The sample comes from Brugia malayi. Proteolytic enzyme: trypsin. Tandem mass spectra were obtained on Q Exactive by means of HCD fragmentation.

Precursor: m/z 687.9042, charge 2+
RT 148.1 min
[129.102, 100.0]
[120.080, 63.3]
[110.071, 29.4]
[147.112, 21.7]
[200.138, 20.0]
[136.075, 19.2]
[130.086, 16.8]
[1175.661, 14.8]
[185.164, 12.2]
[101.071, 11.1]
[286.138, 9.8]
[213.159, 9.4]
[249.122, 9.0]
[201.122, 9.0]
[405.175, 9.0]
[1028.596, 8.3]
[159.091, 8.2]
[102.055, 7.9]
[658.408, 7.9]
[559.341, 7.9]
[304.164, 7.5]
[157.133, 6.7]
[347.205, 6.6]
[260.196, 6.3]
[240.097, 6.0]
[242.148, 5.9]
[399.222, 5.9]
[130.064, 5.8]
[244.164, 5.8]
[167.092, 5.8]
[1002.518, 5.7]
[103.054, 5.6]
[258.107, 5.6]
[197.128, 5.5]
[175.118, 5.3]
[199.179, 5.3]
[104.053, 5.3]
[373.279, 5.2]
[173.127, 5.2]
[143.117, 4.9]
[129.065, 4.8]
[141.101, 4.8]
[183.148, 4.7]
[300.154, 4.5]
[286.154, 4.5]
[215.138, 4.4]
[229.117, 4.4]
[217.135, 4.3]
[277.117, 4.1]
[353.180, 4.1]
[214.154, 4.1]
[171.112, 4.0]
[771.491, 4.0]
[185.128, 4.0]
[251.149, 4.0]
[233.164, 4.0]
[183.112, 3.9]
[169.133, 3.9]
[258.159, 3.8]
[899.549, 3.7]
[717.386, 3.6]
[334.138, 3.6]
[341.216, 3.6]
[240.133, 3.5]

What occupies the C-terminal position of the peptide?
That is lysine (K).

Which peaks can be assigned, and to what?
ion	m/z
y1	147.112
y2	260.196
y3	373.279
y5	559.341
y6	658.408
y7	771.491
y8	899.549
y9	1028.596
y10	1175.661
b2	200.138
b3	347.205
b6	717.386
b9	1002.518
y1-18	129.102
y1-17	130.086
b2-17	183.112
int. VAD	286.138
int. ADL	300.154
int. QLV	341.216
int. LVAD	399.222
int. FEQ	405.175
imm Q	101.071
imm E	102.055
imm F	120.080

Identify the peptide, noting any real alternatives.
AKFEQLVADLIK
Estimated probability: 99%

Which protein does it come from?
Bm13662, isoform a (bma-hsp-6, A0A0H5S7C6), residues 337 to 348.